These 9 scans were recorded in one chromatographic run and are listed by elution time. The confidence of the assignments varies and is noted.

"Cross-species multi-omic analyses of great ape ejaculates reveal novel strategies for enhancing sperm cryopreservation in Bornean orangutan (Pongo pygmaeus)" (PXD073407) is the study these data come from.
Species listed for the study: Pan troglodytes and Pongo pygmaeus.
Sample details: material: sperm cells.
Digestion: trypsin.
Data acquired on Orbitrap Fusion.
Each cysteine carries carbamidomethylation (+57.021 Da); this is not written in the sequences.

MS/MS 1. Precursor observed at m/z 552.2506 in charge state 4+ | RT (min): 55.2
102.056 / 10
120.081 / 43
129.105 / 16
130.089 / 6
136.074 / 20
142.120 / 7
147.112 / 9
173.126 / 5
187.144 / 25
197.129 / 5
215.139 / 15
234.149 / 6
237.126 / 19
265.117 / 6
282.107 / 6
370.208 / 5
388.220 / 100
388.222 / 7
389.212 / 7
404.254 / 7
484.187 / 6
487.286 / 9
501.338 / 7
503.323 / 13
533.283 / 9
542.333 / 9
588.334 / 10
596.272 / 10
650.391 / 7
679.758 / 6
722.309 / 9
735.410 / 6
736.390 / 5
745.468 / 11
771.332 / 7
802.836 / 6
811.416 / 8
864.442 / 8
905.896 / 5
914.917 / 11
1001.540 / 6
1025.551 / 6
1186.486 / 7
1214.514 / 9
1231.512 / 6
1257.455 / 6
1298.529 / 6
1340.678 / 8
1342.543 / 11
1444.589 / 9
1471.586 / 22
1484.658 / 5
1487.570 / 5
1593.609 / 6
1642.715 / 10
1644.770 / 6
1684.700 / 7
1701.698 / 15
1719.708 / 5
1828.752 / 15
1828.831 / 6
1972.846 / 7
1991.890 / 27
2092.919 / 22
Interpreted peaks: no assignments
Sequences that fit: no peptide assigned

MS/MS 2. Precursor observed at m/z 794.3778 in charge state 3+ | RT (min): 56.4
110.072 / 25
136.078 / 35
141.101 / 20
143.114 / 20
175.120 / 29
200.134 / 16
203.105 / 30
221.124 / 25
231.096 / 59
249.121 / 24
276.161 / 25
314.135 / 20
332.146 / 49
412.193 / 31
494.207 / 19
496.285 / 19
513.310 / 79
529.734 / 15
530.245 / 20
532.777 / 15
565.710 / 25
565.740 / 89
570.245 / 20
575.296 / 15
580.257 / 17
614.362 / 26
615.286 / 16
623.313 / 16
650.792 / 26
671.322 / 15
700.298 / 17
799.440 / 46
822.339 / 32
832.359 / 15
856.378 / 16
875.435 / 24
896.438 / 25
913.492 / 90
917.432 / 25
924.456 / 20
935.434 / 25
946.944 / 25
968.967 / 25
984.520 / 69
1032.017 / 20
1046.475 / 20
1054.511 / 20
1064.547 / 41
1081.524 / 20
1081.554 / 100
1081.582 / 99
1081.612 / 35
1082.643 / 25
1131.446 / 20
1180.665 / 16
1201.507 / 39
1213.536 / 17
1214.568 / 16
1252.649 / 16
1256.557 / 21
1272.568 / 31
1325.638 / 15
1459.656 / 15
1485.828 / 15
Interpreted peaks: y10+ at 1081.582, y8+ at 913.492, y4+ at 513.310, y9+ at 984.520, b2+ at 231.096, b3+ at 332.146, y7+ at 799.440, y10-NH3+ at 1064.547, b11+ at 1201.507, a2+ at 203.105, y1+ at 175.120, y5+ at 614.362, y18++ at 968.967, b3-H2O+ at 314.135, y4-NH3+ at 496.285, y11+ at 1180.665, y10-NH3++ at 532.777
Sequences that fit:
- TETITGFQVDAVPANGQTPIQR plus a calcium ion in place of two protons (+37.947 Da), site not determined [90%]

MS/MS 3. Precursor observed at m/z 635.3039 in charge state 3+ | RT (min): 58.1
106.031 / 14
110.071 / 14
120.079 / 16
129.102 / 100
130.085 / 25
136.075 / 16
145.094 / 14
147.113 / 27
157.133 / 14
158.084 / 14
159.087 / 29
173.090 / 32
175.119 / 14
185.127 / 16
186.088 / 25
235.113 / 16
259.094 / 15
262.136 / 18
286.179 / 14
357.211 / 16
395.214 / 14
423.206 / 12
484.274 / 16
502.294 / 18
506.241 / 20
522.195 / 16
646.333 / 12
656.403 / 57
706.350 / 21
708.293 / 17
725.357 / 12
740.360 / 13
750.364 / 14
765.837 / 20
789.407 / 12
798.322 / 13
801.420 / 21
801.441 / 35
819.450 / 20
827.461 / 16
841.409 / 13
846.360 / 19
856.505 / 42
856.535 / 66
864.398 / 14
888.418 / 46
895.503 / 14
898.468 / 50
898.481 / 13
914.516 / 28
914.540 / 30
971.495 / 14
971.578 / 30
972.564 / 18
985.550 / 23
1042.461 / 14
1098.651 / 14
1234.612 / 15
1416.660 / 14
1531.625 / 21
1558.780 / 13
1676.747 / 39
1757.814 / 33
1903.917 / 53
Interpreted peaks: no assignments
Sequences that fit: unknown

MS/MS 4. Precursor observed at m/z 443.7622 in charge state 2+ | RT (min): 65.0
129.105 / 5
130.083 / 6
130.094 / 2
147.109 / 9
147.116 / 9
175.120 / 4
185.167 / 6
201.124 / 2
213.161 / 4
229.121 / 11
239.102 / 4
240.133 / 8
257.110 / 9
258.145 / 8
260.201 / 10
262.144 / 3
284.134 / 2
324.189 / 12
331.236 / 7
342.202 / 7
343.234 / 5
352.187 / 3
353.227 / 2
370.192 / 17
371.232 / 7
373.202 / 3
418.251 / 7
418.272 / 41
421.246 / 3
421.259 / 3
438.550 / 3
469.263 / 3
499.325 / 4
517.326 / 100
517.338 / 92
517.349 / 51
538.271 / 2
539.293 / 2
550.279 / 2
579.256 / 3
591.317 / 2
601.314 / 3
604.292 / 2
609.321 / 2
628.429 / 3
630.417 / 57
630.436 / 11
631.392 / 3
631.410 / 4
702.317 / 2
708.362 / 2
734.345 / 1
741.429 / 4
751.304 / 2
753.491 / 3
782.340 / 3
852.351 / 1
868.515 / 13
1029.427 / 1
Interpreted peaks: y5+ at 517.338, y6+ at 630.417, y4+ at 418.272, b3+ at 370.192, a2+ at 229.121, y2+ at 260.201, b2+ at 257.110, VSA internal at 258.145, VSA-H2O internal at 240.133, y3+ at 331.236, a3+ at 342.202, IVSA internal at 371.232, IV-CO internal at 185.167, IV internal at 213.161, b2-H2O+ at 239.102, y5-H2O+ at 499.325, b3-H2O+ at 352.187, b4+ at 469.263, b6-H2O+ at 609.321, y4-NH3++ at 201.124
Sequences that fit:
- [+27.9949]-DLIVSALK [60%]
- other [40%]

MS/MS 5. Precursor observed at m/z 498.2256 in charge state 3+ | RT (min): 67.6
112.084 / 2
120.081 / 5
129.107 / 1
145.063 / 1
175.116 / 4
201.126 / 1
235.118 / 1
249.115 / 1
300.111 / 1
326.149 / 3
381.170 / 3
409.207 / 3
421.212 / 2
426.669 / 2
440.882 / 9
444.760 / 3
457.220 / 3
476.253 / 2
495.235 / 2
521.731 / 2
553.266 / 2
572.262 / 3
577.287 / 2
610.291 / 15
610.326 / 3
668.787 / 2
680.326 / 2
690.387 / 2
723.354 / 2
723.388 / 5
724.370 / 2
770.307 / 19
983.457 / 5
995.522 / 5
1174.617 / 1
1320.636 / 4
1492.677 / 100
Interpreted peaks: precursor+ at 1492.677, b7+ at 770.307, y6+ at 610.291, y12+++ at 440.882, F immonium at 120.081, y7+ at 723.388, y12+ at 1320.636, y1+ at 175.116, y10-H2O++ at 521.731, y5+ at 553.266, y9++ at 495.235, a2+ at 145.063
Sequences that fit:
- GDFIALDLGGSSFR + a potassium ion in place of a proton (+37.956 Da) (site open) [40%]
- other [60%]

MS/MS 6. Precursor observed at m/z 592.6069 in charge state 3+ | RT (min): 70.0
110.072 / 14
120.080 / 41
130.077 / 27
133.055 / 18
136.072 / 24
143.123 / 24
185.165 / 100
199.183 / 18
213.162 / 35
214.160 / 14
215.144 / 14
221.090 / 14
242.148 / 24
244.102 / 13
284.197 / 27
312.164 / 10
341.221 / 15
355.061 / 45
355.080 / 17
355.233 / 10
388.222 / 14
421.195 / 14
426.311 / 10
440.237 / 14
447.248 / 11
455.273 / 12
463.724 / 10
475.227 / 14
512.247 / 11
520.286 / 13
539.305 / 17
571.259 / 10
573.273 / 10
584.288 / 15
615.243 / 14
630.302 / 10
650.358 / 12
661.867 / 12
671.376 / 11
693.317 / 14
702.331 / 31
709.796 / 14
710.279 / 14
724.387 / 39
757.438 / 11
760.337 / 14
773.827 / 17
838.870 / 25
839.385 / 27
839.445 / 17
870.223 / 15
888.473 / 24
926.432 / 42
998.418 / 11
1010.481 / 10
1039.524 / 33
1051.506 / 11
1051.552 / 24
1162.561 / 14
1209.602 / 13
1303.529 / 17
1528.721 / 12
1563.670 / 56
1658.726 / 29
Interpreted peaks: no assignments
Sequences that fit: no reliable match

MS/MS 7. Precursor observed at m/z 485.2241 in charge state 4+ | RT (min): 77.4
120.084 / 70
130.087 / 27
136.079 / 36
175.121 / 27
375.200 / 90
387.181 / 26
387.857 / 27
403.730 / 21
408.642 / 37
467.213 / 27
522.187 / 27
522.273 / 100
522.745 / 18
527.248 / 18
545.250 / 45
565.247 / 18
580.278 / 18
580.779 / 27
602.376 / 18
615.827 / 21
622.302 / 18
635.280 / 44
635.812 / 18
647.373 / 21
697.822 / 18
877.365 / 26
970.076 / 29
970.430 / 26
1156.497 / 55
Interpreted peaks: y4+ at 522.273, y3+ at 375.200, b9+ at 1156.497, b4+ at 545.250, b10++ at 635.280, y1+ at 175.121, y8-H2O++ at 522.745, y9++ at 580.278, b4-H2O+ at 527.248
Sequences that fit:
- HPYFYAPELLFFAER with a calcium ion in place of two protons (+37.947 Da) (unlocalised) [90%]

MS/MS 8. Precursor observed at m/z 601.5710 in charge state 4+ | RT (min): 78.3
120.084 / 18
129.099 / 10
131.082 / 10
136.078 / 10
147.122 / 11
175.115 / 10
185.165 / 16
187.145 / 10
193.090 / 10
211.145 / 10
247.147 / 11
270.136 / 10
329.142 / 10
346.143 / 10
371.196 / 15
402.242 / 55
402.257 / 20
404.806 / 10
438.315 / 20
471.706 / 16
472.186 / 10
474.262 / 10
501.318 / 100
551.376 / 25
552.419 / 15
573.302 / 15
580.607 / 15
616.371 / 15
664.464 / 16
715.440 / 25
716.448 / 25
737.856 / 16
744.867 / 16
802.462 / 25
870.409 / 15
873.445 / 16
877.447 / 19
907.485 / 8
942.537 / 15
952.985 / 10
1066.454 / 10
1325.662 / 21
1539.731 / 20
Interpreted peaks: y4+ at 501.318, y3+ at 402.242, y6+ at 715.440, y12+ at 1325.662, b4+ at 438.315, y14+ at 1539.731, b6+ at 664.464, b14++ at 744.867, y16++ at 870.409, b4-NH3++ at 211.145
Sequences that fit:
- KPLVIIAEDVDGEALSTLVLNR plus a calcium ion in place of two protons (+37.947 Da), site not determined [35%]
- KPLVILAEDVDGEALSTLVLNR with a calcium ion in place of two protons (+37.947 Da) (unlocalised) [5%]
- other [60%]
The sequence fits with Ile and with Leu.

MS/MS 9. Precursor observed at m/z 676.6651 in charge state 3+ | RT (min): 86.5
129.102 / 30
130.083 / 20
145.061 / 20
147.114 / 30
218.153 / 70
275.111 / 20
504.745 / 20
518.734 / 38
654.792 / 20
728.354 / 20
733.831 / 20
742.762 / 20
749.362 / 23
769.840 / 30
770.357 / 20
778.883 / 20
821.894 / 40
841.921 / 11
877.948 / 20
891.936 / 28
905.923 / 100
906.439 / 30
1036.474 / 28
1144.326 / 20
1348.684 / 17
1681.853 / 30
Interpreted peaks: y2+ at 218.153, b16+ at 1681.853, y1-H2O+ at 129.102, y1+ at 147.114, b10+ at 1036.474, b2+ at 145.061, y16++ at 877.948
Sequences that fit:
- SGELAVQALEQFATVVEAK with a potassium ion in place of a proton (+37.956 Da) (unlocalised) [40%]
- other [60%]